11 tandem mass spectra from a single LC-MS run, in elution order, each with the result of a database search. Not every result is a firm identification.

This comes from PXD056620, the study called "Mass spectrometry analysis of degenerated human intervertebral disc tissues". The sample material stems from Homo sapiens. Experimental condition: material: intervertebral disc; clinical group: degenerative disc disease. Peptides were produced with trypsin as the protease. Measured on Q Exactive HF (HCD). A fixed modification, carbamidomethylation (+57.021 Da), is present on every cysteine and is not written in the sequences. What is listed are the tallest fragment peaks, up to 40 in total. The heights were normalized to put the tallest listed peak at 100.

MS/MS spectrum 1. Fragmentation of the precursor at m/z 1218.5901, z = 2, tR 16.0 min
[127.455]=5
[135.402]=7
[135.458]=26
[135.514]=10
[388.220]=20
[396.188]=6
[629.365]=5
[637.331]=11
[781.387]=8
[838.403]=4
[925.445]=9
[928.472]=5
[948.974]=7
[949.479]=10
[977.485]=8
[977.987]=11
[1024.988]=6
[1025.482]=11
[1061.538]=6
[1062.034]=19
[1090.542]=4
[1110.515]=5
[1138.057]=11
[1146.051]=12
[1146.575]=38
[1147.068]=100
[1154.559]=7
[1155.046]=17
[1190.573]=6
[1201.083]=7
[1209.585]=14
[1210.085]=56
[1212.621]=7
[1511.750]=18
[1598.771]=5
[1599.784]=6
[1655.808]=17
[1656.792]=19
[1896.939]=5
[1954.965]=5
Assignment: GSP[+15.9949]GPAGP[+15.9949]KGSP[+15.9949]GEAGRP[+15.9949]GEAGLP[+15.9949]GAK, probability 40%
Interpreted peaks:
[127.455]=5 "none"
[135.402]=7 "none"
[135.458]=26 "none"
[135.514]=10 "none"
[388.220]=20 "y4"
[396.188]=6 "int. P[+15.9949]GPAG"
[629.365]=5 "y7"
[637.331]=11 "none"
[781.387]=8 "b9"
[838.403]=4 "b10"
[925.445]=9 "b11"
[928.472]=5 "y10"
[948.974]=7 "y20^2+"
[949.479]=10 "y20^2+ M+1"
[977.485]=8 "y21^2+"
[977.987]=11 "y21^2+ M+1"
[1024.988]=6 "b23^2+"
[1025.482]=11 "b23^2+ M+1"
[1061.538]=6 "y23^2+"
[1062.034]=19 "none"
[1090.542]=4 "none"
[1110.515]=5 "none"
[1138.057]=11 "y25-NH3^2+"
[1146.051]=12 "none"
[1146.575]=38 "y25^2+"
[1147.068]=100 "y25^2+ M+1"
[1154.559]=7 "none"
[1155.046]=17 "none"
[1190.573]=6 "none"
[1201.083]=7 "none"
[1209.585]=14 "parent-H2O^2+"
[1210.085]=56 "parent-NH3^2+"
[1212.621]=7 "y13"
[1511.750]=18 "y16"
[1598.771]=5 "y17"
[1599.784]=6 "y17 M+1"
[1655.808]=17 "y18"
[1656.792]=19 "none"
[1896.939]=5 "y20"
[1954.965]=5 "none"

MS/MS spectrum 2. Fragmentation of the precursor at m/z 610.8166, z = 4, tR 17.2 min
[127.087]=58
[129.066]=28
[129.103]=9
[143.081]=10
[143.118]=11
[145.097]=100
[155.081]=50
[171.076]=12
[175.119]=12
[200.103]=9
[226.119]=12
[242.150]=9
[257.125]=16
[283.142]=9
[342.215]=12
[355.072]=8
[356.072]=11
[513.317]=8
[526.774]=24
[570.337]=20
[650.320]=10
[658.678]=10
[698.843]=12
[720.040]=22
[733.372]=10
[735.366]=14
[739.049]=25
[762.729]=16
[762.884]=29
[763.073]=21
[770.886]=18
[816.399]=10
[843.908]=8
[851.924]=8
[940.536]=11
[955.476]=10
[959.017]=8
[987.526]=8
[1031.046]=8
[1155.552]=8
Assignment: GPAGPSGPAGKDGRTGHP[+15.9949]GTVGPAGIR, probability 35%
Interpreted peaks:
[127.087]=58 "a2"
[129.066]=28 "int. AG"
[129.103]=9 "none"
[143.081]=10 "int. P[+15.9949]G-CO"
[143.118]=11 "none"
[145.097]=100 "none"
[155.081]=50 "b2"
[171.076]=12 "int. P[+15.9949]G"
[175.119]=12 "y1"
[200.103]=9 "none"
[226.119]=12 "b3"
[242.150]=9 "int. AGI"
[257.125]=16 "none"
[283.142]=9 "b4"
[342.215]=12 "none"
[355.072]=8 "none"
[356.072]=11 "none"
[513.317]=8 "y5"
[526.774]=24 "none"
[570.337]=20 "y6"
[650.320]=10 "none"
[658.678]=10 "y21^3+"
[698.843]=12 "none"
[720.040]=22 "y23^3+"
[733.372]=10 "none"
[735.366]=14 "none"
[739.049]=25 "y24^3+"
[762.729]=16 "y25^3+"
[762.884]=29 "none"
[763.073]=21 "none"
[770.886]=18 "none"
[816.399]=10 "none"
[843.908]=8 "none"
[851.924]=8 "none"
[940.536]=11 "y10"
[955.476]=10 "b22-H2O^2+"
[959.017]=8 "y20^2+"
[987.526]=8 "y21^2+"
[1031.046]=8 "y22^2+"
[1155.552]=8 "none"

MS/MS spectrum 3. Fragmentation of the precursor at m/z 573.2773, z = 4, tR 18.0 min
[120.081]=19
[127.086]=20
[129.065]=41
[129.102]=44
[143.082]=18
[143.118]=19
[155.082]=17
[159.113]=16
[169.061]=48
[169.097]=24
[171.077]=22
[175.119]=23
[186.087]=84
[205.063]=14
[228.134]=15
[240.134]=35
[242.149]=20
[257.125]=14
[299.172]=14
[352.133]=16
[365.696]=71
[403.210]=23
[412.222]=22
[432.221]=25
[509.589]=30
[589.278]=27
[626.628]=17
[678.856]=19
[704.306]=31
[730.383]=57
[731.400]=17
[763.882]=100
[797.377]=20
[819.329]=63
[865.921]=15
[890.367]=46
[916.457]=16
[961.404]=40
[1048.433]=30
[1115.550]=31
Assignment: GQAGVM[+15.9949]GFP[+15.9949]GP[+15.9949]KGAAGEP[+15.9949]GKAGER, probability 40%
Interpreted peaks:
[120.081]=19 "immonium F"
[127.086]=20 "none"
[129.065]=41 "int. AG"
[129.102]=44 "none"
[143.082]=18 "int. AA"
[143.118]=19 "none"
[155.082]=17 "none"
[159.113]=16 "none"
[169.061]=48 "b2-NH3"
[169.097]=24 "none"
[171.077]=22 "int. P[+15.9949]G"
[175.119]=23 "y1"
[186.087]=84 "b2"
[205.063]=14 "int. M[+15.9949]G"
[228.134]=15 "int. AGV"
[240.134]=35 "none"
[242.149]=20 "int. P[+15.9949]K"
[257.125]=14 "b3"
[299.172]=14 "int. GP[+15.9949]K"
[352.133]=16 "int. M[+15.9949]GF"
[365.696]=71 "y7^2+"
[403.210]=23 "none"
[412.222]=22 "int. P[+15.9949]GP[+15.9949]K"
[432.221]=25 "y4"
[509.589]=30 "y16^3+"
[589.278]=27 "none"
[626.628]=17 "y19^3+"
[678.856]=19 "y14^2+"
[704.306]=31 "none"
[730.383]=57 "y7"
[731.400]=17 "none"
[763.882]=100 "y16^2+"
[797.377]=20 "none"
[819.329]=63 "none"
[865.921]=15 "y18^2+"
[890.367]=46 "none"
[916.457]=16 "y9"
[961.404]=40 "none"
[1048.433]=30 "none"
[1115.550]=31 "y12"

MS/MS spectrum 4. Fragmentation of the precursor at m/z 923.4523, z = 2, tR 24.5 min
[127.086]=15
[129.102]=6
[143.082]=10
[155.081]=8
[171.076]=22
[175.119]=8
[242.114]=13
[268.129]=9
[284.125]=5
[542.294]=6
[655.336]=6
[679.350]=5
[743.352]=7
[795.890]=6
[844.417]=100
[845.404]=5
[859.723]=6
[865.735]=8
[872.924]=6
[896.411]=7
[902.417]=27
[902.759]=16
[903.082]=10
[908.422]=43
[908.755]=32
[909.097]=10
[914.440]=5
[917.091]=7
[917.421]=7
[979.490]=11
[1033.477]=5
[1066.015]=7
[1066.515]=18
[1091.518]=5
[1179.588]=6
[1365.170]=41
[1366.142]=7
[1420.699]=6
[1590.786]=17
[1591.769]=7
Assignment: TGPP[+15.9949]GPSGISGPP[+15.9949]GP[+15.9949]P[+15.9949]GPAGK, probability 30%
Interpreted peaks:
[127.086]=15 "none"
[129.102]=6 "y1-H2O"
[143.082]=10 "none"
[155.081]=8 "none"
[171.076]=22 "none"
[175.119]=8 "none"
[242.114]=13 "int. GPS"
[268.129]=9 "int. GPP[+15.9949]"
[284.125]=5 "int. P[+15.9949]GP[+15.9949]"
[542.294]=6 "y6"
[655.336]=6 "y7"
[679.350]=5 "none"
[743.352]=7 "none"
[795.890]=6 "y18^2+"
[844.417]=100 "y19^2+"
[845.404]=5 "none"
[859.723]=6 "none"
[865.735]=8 "none"
[872.924]=6 "y20^2+"
[896.411]=7 "none"
[902.417]=27 "none"
[902.759]=16 "none"
[903.082]=10 "none"
[908.422]=43 "none"
[908.755]=32 "none"
[909.097]=10 "none"
[914.440]=5 "parent-H2O^2+"
[917.091]=7 "none"
[917.421]=7 "none"
[979.490]=11 "y11"
[1033.477]=5 "none"
[1066.015]=7 "none"
[1066.515]=18 "y12"
[1091.518]=5 "none"
[1179.588]=6 "y13"
[1365.170]=41 "none"
[1366.142]=7 "none"
[1420.699]=6 "y16"
[1590.786]=17 "y18"
[1591.769]=7 "none"

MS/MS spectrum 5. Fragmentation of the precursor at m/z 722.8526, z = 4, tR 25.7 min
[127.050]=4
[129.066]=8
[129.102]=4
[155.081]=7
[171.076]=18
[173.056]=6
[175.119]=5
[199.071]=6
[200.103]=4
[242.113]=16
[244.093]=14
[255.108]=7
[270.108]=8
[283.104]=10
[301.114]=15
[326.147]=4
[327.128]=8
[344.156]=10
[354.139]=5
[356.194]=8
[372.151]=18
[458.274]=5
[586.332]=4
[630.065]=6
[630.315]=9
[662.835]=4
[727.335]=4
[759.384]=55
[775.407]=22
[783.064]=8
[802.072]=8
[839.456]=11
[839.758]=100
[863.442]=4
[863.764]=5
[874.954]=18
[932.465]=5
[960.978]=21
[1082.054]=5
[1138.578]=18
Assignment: GDAGAP[+15.9949]GAP[+15.9949]GGKGDAGAP[+15.9949]GERGPP[+15.9949]GLAGAP[+15.9949]GLR, probability 35%
Interpreted peaks:
[127.050]=4 "none"
[129.066]=8 "int. AG"
[129.102]=4 "none"
[155.081]=7 "int. GP"
[171.076]=18 "int. P[+15.9949]G"
[173.056]=6 "b2"
[175.119]=5 "y1"
[199.071]=6 "none"
[200.103]=4 "int. AGA"
[242.113]=16 "int. GAP[+15.9949]"
[244.093]=14 "b3"
[255.108]=7 "none"
[270.108]=8 "none"
[283.104]=10 "b4-H2O"
[301.114]=15 "b4"
[326.147]=4 "none"
[327.128]=8 "none"
[344.156]=10 "a5"
[354.139]=5 "b5-H2O"
[356.194]=8 "int. P[+15.9949]GGK"
[372.151]=18 "b5"
[458.274]=5 "y4"
[586.332]=4 "y6"
[630.065]=6 "none"
[630.315]=9 "none"
[662.835]=4 "none"
[727.335]=4 "none"
[759.384]=55 "y25^3+"
[775.407]=22 "y16^2+"
[783.064]=8 "y26^3+"
[802.072]=8 "y27^3+"
[839.456]=11 "none"
[839.758]=100 "y28^3+"
[863.442]=4 "y29^3+"
[863.764]=5 "none"
[874.954]=18 "y19^2+"
[932.465]=5 "y20^2+"
[960.978]=21 "y21^2+"
[1082.054]=5 "y24^2+"
[1138.578]=18 "y25^2+"

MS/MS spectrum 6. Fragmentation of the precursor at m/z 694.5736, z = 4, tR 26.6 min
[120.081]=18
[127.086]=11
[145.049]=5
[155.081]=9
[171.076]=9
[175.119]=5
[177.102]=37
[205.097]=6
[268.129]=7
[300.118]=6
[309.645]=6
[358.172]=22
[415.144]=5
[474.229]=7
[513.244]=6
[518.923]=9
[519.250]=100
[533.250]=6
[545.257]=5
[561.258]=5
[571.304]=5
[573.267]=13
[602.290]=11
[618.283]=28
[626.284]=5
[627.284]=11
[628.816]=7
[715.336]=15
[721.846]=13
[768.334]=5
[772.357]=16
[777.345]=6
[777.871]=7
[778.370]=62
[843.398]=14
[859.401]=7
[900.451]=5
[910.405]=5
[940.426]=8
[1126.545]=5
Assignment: QGPSGASGERGPP[+15.9949]GPM[+15.9949]GPP[+15.9949]GLAGPP[+15.9949]GESGR, probability 10%; QGPSGASGERGPP[+15.9949]GP[+15.9949]MGPP[+15.9949]GLAGPP[+15.9949]GESGR, probability 10%; QGPSGASGERGPP[+15.9949]GPMGP[+15.9949]P[+15.9949]GLAGPP[+15.9949]GESGR, probability 10%
The fragments leave the site open.
Interpreted peaks, taking the likeliest candidate:
[120.081]=18 "none"
[127.086]=11 "none"
[145.049]=5 "none"
[155.081]=9 "none"
[171.076]=9 "none"
[175.119]=5 "y1"
[177.102]=37 "none"
[205.097]=6 "none"
[268.129]=7 "int. GPP[+15.9949]"
[300.118]=6 "int. P[+15.9949]GE"
[309.645]=6 "y6^2+"
[358.172]=22 "y7^2+"
[415.144]=5 "none"
[474.229]=7 "none"
[513.244]=6 "none"
[518.923]=9 "none"
[519.250]=100 "none"
[533.250]=6 "none"
[545.257]=5 "none"
[561.258]=5 "none"
[571.304]=5 "none"
[573.267]=13 "none"
[602.290]=11 "none"
[618.283]=28 "y6"
[626.284]=5 "b14^2+"
[627.284]=11 "none"
[628.816]=7 "none"
[715.336]=15 "y7"
[721.846]=13 "none"
[768.334]=5 "b17-NH3^2+"
[772.357]=16 "y8"
[777.345]=6 "none"
[777.871]=7 "none"
[778.370]=62 "none"
[843.398]=14 "y9"
[859.401]=7 "none"
[900.451]=5 "none"
[910.405]=5 "b20^2+"
[940.426]=8 "none"
[1126.545]=5 "y12"

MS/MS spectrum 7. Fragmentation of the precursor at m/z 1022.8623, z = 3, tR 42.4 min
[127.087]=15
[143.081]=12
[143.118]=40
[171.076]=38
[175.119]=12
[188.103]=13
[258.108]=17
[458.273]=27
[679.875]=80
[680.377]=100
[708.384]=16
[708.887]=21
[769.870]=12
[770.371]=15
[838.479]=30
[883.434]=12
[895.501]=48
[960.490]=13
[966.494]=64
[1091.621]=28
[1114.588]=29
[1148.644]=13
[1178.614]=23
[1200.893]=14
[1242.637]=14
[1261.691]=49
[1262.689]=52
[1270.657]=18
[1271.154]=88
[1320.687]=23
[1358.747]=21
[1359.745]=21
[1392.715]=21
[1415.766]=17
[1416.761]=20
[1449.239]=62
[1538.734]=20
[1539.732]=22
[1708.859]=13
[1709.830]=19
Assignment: GLP[+15.9949]GSVGQQGRP[+15.9949]GATGQAGPP[+15.9949]GPVGPP[+15.9949]GLP[+15.9949]GLR, probability 35%
Interpreted peaks:
[127.087]=15 "none"
[143.081]=12 "none"
[143.118]=40 "a2"
[171.076]=38 "none"
[175.119]=12 "y1"
[188.103]=13 "none"
[258.108]=17 "int. P[+15.9949]GS"
[458.273]=27 "y4"
[679.875]=80 "y14^2+"
[680.377]=100 "y14^2+ M+1"
[708.384]=16 "y15^2+"
[708.887]=21 "y15^2+ M+1"
[769.870]=12 "none"
[770.371]=15 "none"
[838.479]=30 "y8"
[883.434]=12 "none"
[895.501]=48 "y9"
[960.490]=13 "none"
[966.494]=64 "none"
[1091.621]=28 "y11"
[1114.588]=29 "none"
[1148.644]=13 "y12"
[1178.614]=23 "none"
[1200.893]=14 "none"
[1242.637]=14 "none"
[1261.691]=49 "y13"
[1262.689]=52 "y13 M+1"
[1270.657]=18 "y27^2+"
[1271.154]=88 "none"
[1320.687]=23 "none"
[1358.747]=21 "y14"
[1359.745]=21 "y14 M+1"
[1392.715]=21 "none"
[1415.766]=17 "y15"
[1416.761]=20 "y15 M+1"
[1449.239]=62 "none"
[1538.734]=20 "none"
[1539.732]=22 "none"
[1708.859]=13 "none"
[1709.830]=19 "none"

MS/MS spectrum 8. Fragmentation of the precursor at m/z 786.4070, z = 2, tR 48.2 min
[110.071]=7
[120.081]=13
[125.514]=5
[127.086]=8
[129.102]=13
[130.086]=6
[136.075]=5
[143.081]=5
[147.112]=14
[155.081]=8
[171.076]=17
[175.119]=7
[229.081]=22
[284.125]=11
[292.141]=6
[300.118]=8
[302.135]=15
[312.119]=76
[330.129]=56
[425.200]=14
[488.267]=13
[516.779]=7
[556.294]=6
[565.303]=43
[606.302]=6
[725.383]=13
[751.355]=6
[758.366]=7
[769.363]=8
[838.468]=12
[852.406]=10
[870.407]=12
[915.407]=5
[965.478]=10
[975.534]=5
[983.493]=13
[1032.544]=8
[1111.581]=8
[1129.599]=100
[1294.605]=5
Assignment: [+27.9949]-EATIPGHLNSYTIK, probability 90%
Interpreted peaks:
[110.071]=7 "immonium H"
[120.081]=13 "none"
[125.514]=5 "none"
[127.086]=8 "int. PG-CO"
[129.102]=13 "y1-H2O"
[130.086]=6 "y1-NH3"
[136.075]=5 "immonium Y"
[143.081]=5 "none"
[147.112]=14 "y1"
[155.081]=8 "int. PG"
[171.076]=17 "none"
[175.119]=7 "none"
[229.081]=22 "b2"
[284.125]=11 "none"
[292.141]=6 "int. PGH"
[300.118]=8 "none"
[302.135]=15 "a3"
[312.119]=76 "b3-H2O"
[330.129]=56 "b3"
[425.200]=14 "b4-H2O"
[488.267]=13 "y8^2+"
[516.779]=7 "y9^2+"
[556.294]=6 "y10-H2O^2+"
[565.303]=43 "y10^2+"
[606.302]=6 "int. PGHLNS"
[725.383]=13 "y6"
[751.355]=6 "none"
[758.366]=7 "none"
[769.363]=8 "none"
[838.468]=12 "y7"
[852.406]=10 "none"
[870.407]=12 "none"
[915.407]=5 "none"
[965.478]=10 "none"
[975.534]=5 "y8"
[983.493]=13 "none"
[1032.544]=8 "y9"
[1111.581]=8 "y10-H2O"
[1129.599]=100 "y10"
[1294.605]=5 "b12-H2O"

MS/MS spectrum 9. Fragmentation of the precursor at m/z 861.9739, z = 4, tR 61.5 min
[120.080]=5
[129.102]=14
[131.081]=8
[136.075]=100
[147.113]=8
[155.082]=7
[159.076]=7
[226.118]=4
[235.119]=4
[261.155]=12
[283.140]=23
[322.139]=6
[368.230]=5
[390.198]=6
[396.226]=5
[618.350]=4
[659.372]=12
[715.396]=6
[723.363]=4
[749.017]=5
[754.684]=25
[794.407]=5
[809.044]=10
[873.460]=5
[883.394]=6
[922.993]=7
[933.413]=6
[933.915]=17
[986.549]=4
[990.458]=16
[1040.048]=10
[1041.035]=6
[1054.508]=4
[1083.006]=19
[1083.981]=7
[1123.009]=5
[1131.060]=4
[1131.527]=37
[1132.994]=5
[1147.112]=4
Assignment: KKTDELPQLVTLPHPN[+0.9840]LHGPEILDVPSTVQK, probability 80%
Interpreted peaks:
[120.080]=5 "none"
[129.102]=14 "b2^2+"
[131.081]=8 "none"
[136.075]=100 "none"
[147.113]=8 "y1"
[155.082]=7 "none"
[159.076]=7 "none"
[226.118]=4 "none"
[235.119]=4 "none"
[261.155]=12 "none"
[283.140]=23 "none"
[322.139]=6 "none"
[368.230]=5 "none"
[390.198]=6 "none"
[396.226]=5 "none"
[618.350]=4 "b11-H2O^2+"
[659.372]=12 "y6"
[715.396]=6 "b6"
[723.363]=4 "none"
[749.017]=5 "none"
[754.684]=25 "none"
[794.407]=5 "none"
[809.044]=10 "none"
[873.460]=5 "y8"
[883.394]=6 "none"
[922.993]=7 "y17^2+"
[933.413]=6 "none"
[933.915]=17 "none"
[986.549]=4 "y9"
[990.458]=16 "none"
[1040.048]=10 "y19^2+"
[1041.035]=6 "none"
[1054.508]=4 "none"
[1083.006]=19 "none"
[1083.981]=7 "none"
[1123.009]=5 "none"
[1131.060]=4 "none"
[1131.527]=37 "none"
[1132.994]=5 "none"
[1147.112]=4 "y21^2+"

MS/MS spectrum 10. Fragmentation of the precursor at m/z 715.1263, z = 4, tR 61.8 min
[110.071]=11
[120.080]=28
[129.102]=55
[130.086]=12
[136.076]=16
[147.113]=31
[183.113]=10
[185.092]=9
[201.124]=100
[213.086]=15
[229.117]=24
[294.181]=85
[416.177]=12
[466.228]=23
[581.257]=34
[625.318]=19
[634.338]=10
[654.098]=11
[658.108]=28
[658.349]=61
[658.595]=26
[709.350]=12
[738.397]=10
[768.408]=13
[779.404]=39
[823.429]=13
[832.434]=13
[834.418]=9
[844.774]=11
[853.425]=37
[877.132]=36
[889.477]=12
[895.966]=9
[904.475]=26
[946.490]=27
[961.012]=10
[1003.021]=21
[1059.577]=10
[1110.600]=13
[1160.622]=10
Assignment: DLPPDTTLLDLQNNK[+14.0157]ITEIKDGDFK, probability 70%; DLPPDTTLLDLQNNKITE[+14.0157]IKDGDFK, probability 10%
The fragments leave the site open.
Interpreted peaks, taking the likeliest candidate:
[110.071]=11 "none"
[120.080]=28 "immonium F"
[129.102]=55 "y1-H2O"
[130.086]=12 "y1-NH3"
[136.076]=16 "none"
[147.113]=31 "y1"
[183.113]=10 "none"
[185.092]=9 "int. PD-CO"
[201.124]=100 "a2"
[213.086]=15 "int. PD"
[229.117]=24 "b2"
[294.181]=85 "y2"
[416.177]=12 "int. KDGD"
[466.228]=23 "y4"
[581.257]=34 "y5"
[625.318]=19 "int. PPDTTL"
[634.338]=10 "none"
[654.098]=11 "none"
[658.108]=28 "none"
[658.349]=61 "none"
[658.595]=26 "none"
[709.350]=12 "y6"
[738.397]=10 "none"
[768.408]=13 "y13^2+"
[779.404]=39 "none"
[823.429]=13 "y14-H2O^2+"
[832.434]=13 "y14^2+"
[834.418]=9 "none"
[844.774]=11 "y22^3+"
[853.425]=37 "b8"
[877.132]=36 "y23^3+"
[889.477]=12 "none"
[895.966]=9 "none"
[904.475]=26 "b24^3+"
[946.490]=27 "y16^2+"
[961.012]=10 "none"
[1003.021]=21 "y17^2+"
[1059.577]=10 "y18^2+"
[1110.600]=13 "none"
[1160.622]=10 "y20^2+"

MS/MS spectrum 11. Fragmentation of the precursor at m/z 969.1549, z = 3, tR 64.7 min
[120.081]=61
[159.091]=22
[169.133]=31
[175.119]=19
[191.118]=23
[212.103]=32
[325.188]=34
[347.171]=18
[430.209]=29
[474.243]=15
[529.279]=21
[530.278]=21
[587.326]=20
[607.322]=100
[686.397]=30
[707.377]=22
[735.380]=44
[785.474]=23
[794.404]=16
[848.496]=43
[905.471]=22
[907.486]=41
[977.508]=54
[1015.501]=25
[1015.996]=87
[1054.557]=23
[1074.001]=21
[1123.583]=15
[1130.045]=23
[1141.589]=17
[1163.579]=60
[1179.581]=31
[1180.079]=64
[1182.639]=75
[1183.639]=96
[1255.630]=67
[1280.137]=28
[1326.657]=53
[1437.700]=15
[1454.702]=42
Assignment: K[+14.0157]ASYSGVSLFSNPVQYWEIQPSTFR, probability 80%
Interpreted peaks:
[120.081]=61 "immonium F"
[159.091]=22 "immonium W"
[169.133]=31 "none"
[175.119]=19 "y1"
[191.118]=23 "none"
[212.103]=32 "int. NP"
[325.188]=34 "int. PVQ"
[347.171]=18 "none"
[430.209]=29 "none"
[474.243]=15 "none"
[529.279]=21 "none"
[530.278]=21 "none"
[587.326]=20 "none"
[607.322]=100 "y5"
[686.397]=30 "none"
[707.377]=22 "b7"
[735.380]=44 "y6"
[785.474]=23 "none"
[794.404]=16 "b8"
[848.496]=43 "none"
[905.471]=22 "none"
[907.486]=41 "b9"
[977.508]=54 "y8"
[1015.501]=25 "none"
[1015.996]=87 "none"
[1054.557]=23 "b10"
[1074.001]=21 "none"
[1123.583]=15 "b11-H2O"
[1130.045]=23 "none"
[1141.589]=17 "b11"
[1163.579]=60 "y9"
[1179.581]=31 "none"
[1180.079]=64 "none"
[1182.639]=75 "none"
[1183.639]=96 "none"
[1255.630]=67 "b12"
[1280.137]=28 "none"
[1326.657]=53 "y10"
[1437.700]=15 "y11-NH3"
[1454.702]=42 "y11"